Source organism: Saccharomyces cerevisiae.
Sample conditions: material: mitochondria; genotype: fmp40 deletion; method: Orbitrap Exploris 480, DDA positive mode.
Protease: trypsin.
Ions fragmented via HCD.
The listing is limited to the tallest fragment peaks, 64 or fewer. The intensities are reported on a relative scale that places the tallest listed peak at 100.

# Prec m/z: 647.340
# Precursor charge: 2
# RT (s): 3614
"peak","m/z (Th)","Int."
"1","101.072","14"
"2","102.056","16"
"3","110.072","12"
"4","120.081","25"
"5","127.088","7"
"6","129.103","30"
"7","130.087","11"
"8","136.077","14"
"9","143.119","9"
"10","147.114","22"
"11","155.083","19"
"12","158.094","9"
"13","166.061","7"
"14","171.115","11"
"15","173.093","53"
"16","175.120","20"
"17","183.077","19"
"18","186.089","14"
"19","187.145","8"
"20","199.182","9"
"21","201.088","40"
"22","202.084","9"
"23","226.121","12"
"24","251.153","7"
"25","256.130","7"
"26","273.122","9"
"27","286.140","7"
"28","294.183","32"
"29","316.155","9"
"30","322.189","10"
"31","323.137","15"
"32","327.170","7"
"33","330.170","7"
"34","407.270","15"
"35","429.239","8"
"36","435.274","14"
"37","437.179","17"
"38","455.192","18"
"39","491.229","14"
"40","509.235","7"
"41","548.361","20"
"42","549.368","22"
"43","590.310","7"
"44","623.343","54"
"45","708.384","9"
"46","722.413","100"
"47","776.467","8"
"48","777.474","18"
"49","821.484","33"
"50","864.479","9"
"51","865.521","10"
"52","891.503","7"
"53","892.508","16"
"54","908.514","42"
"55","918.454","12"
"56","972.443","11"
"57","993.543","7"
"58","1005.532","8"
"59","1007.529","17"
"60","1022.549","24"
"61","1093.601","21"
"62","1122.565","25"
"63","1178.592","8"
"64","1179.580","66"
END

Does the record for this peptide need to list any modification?
Modifications to report: none.

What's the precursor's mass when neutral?
(m/z − 1.00728) × 2 = 1292.665 Da.

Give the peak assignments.
y1 +K (147.114), y2 +F (294.183), y3 +I (407.270), y5 +SE (623.343), y6 +V (722.413), y7 +V (821.484), y8 +S (908.514), y9 +N (1022.549), y10 +A (1093.601), b2 +EA (201.088), y1-H2O (129.103), y1-NH3 (130.087), y9-NH3 (1005.532), b2-H2O (183.077), b5-H2O (455.192), a1 (102.056), a2 (173.093), AN-CO internal (158.094), AN internal (186.089), NS internal (202.084), ANS internal (273.122), VSE internal (316.155), SEI internal (330.170), VSEI internal (429.239), F immonium (120.081)

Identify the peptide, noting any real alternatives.
EAANSVVSEIFK - 99%